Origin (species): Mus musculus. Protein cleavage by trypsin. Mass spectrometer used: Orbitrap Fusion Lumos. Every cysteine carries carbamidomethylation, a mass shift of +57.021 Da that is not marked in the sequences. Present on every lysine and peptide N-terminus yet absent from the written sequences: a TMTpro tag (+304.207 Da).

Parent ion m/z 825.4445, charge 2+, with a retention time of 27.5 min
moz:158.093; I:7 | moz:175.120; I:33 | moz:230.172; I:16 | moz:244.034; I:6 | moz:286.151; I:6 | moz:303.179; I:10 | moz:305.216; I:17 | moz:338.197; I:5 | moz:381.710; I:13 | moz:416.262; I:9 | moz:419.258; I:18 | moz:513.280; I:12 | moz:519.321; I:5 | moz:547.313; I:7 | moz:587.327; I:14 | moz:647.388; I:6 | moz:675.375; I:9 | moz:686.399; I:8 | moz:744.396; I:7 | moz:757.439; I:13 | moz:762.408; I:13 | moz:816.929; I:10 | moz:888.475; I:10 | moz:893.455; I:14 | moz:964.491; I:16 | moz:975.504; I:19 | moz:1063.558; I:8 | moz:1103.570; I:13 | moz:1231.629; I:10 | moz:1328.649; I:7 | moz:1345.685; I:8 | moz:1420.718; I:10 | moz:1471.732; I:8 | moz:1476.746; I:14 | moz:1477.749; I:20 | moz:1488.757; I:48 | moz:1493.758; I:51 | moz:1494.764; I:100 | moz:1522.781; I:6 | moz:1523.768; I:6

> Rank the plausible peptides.
NQQSMAVGNLGAR 0.99

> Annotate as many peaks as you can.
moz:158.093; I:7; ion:y1-NH3 | moz:175.120; I:33; ion:y1 | moz:230.172; I:16; ion:unknown | moz:244.034; I:6; ion:unknown | moz:286.151; I:6; ion:y3-NH3 | moz:303.179; I:10; ion:y3 | moz:305.216; I:17; ion:cleaved tag | moz:338.197; I:5; ion:unknown | moz:381.710; I:13; ion:unknown | moz:416.262; I:9; ion:y4 | moz:419.258; I:18; ion:b1 | moz:513.280; I:12; ion:y5-NH3 | moz:519.321; I:5; ion:a2 | moz:547.313; I:7; ion:b2 | moz:587.327; I:14; ion:y6 | moz:647.388; I:6; ion:a3 | moz:675.375; I:9; ion:b3 | moz:686.399; I:8; ion:y7 | moz:744.396; I:7; ion:b4-H2O | moz:757.439; I:13; ion:y8 | moz:762.408; I:13; ion:b4 | moz:816.929; I:10; ion:p-NH3²⁺ | moz:888.475; I:10; ion:y9 | moz:893.455; I:14; ion:b5 | moz:964.491; I:16; ion:b6 | moz:975.504; I:19; ion:y10 | moz:1063.558; I:8; ion:b7 | moz:1103.570; I:13; ion:y11 | moz:1231.629; I:10; ion:y12 | moz:1328.649; I:7; ion:unknown | moz:1345.685; I:8; ion:unknown | moz:1420.718; I:10; ion:unknown | moz:1471.732; I:8; ion:unknown | moz:1476.746; I:14; ion:unknown | moz:1477.749; I:20; ion:unknown | moz:1488.757; I:48; ion:unknown | moz:1493.758; I:51; ion:unknown | moz:1494.764; I:100; ion:unknown | moz:1522.781; I:6; ion:unknown | moz:1523.768; I:6; ion:unknown

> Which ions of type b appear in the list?
b1, b2, b3, b4, b5, b6 and b7.

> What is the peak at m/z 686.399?
At m/z 686.399: y7, corresponding to the last 7 residues (VGNLGAR), charge 1+.